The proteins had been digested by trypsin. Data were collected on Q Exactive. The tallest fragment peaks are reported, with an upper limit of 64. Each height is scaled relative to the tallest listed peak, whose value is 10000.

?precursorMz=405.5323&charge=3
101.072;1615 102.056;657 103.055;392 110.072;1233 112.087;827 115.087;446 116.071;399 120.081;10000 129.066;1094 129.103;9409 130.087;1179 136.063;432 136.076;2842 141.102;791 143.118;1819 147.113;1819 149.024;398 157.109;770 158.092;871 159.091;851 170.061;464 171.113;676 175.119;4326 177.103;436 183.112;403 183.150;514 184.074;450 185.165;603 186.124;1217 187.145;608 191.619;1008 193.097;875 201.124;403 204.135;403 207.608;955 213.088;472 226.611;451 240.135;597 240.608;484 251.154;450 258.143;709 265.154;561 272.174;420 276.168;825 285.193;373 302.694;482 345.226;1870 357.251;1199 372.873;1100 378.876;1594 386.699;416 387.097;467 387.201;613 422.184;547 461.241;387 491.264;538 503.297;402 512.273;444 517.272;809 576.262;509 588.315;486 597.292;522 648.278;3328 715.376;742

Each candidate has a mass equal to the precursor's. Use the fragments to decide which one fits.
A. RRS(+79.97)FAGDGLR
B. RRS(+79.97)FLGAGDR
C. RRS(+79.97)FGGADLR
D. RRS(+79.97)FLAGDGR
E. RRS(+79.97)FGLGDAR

RRS(+79.97)FAGDGLR, candidate A. b and y ions that find a matching peak: 6 for A, 4 for B, 4 for C, 4 for D and 4 for E.

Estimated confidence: 99%
Peak labels: 175.12 -> y1 | 345.23 -> y3 | 517.27 -> y5 | 588.32 -> y6 | 157.11 -> b2++ | 240.61 -> b3++ | 158.09 -> y1-NH3 | 191.62 -> b3-H3PO4++ | 265.15 -> b4-H3PO4++ | 386.70 -> b7-H3PO4++ | 372.87 -> prec-H3PO4+++ | 112.09 -> immonium R-NH3 | 120.08 -> immonium F